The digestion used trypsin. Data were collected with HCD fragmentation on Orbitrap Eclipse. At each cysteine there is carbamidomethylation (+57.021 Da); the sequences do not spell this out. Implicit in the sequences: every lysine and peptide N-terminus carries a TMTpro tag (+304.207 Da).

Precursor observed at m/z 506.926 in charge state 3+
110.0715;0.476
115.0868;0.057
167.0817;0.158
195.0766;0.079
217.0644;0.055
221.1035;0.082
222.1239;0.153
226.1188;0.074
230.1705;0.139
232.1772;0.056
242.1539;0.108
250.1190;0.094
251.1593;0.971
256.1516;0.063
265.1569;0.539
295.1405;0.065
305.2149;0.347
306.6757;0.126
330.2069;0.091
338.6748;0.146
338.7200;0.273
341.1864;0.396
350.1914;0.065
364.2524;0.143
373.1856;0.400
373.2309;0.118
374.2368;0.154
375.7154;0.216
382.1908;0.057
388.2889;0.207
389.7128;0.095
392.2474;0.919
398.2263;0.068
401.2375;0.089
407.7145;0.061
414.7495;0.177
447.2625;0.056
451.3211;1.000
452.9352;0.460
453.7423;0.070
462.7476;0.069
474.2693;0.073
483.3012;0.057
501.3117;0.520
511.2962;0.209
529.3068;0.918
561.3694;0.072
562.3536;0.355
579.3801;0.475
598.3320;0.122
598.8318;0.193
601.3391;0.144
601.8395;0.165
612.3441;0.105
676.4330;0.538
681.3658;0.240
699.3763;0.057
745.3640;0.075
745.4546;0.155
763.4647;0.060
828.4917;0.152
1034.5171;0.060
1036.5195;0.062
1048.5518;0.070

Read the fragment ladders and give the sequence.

Precursor: m/z 506.926; charge: 3+; neutral mass: 1517.756 Da.

y ladder, starting at 19.018 for water plus a proton, read from the C-terminus:
y1 451.3211: +432.3033 = K(+304.21)
y2 579.3801: +128.0590 = Q
y3 676.4330: +97.0529 = P
Beyond the last y ion, up to the whole peptide (MH+): 842.33 = a gap of unknown composition

For the b series, read from the N-terminus and start from a proton (1.007):
b1 392.2474: +391.2401 = S with the terminal +304.21
b2 529.3068: +137.0594 = H

Joining the ladders at b 529.3068 and y 676.4330: 314.03 = a gap of unknown composition

Reading, N- to C-terminus: SH<314.03>PQK (unresolved stretches are given as masses).

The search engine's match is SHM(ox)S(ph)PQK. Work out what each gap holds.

M(ox)S(ph) weighs 314.034, for the gap of 314.03.
Total: 1517.756 Da calculated, 1517.756 Da from the precursor.

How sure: 0.99
Marked peaks: immonium H 110.07, internal PQ 226.12, b2-H2O 2+ 256.15, b2 2+ 265.16, intact tag 305.21, y3-NH3 2+ 330.21, b3 2+ 338.67, y3 2+ 338.72, a1 364.25, b4-H3PO4 2+ 373.19, y4-H3PO4 2+ 373.23, b1 392.25, y1 451.32, precursor-H3PO4 3+ 474.27, a2 501.31, b2-H2O 511.30, b2 529.31, y2-H2O 561.37, y2-NH3 562.35, y2 579.38, b3-CH4SO 612.34, y3 676.43, b4-H3PO4 745.36, y4-H3PO4 745.45